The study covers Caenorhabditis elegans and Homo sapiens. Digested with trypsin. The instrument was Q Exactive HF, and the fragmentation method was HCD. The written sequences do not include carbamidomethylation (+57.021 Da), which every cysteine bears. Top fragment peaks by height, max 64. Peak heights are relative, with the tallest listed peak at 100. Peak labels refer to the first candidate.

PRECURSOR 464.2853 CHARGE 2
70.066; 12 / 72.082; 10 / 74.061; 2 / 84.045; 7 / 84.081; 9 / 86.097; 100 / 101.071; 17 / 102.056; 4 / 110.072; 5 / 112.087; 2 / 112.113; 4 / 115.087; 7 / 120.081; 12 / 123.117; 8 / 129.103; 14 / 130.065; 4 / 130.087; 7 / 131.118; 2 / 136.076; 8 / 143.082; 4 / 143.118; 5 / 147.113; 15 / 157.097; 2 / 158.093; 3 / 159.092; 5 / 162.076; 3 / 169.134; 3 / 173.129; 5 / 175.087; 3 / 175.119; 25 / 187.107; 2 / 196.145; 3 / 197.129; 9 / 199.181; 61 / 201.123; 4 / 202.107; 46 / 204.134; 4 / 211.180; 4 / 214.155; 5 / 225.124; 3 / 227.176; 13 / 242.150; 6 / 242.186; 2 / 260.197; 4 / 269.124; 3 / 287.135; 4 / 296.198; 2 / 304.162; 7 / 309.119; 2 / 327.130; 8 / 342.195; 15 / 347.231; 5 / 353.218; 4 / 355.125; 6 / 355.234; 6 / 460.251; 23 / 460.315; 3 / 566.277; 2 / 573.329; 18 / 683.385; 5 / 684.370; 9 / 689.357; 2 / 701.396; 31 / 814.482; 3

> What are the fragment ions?
* 175.12 = y1 +R
* 304.16 = y2 +E
* 460.25 = y4 +GV
* 701.40 = y6 +QL
* 814.48 = y7 +I
* 227.18 = b2 +LI
* 355.23 = b3 +Q
* 158.09 = y1-NH3
* 287.14 = y2-NH3
* 683.39 = y6-H2O
* 684.37 = y6-NH3
* 342.20 = y6-H2O^2
* 199.18 = a2
* 129.10 = GV-CO internal
* 157.10 = GV internal
* 214.16 = IQ-CO internal
* 242.15 = IQ internal
* 72.08 = immonium V
* 84.05 = immonium E-H2O
* 86.10 = immonium L/I
* 101.07 = immonium Q
* 102.06 = immonium E
* 112.09 = immonium R-NH3

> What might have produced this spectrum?
LIQLGVER
Chance of being right: 99%

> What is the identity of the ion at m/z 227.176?
The m/z 227.176 peak is b2, meaning the first 2 residues (LI), charge 1+.

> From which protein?
Large ribosomal subunit protein bL17m (mrpl-17, Q9N3F3, Caenorhabditis elegans), residues 70 to 77.

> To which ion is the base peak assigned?
m/z: 86.097 | Ion: immonium L/I | Description: the immonium ion of leucine or isoleucine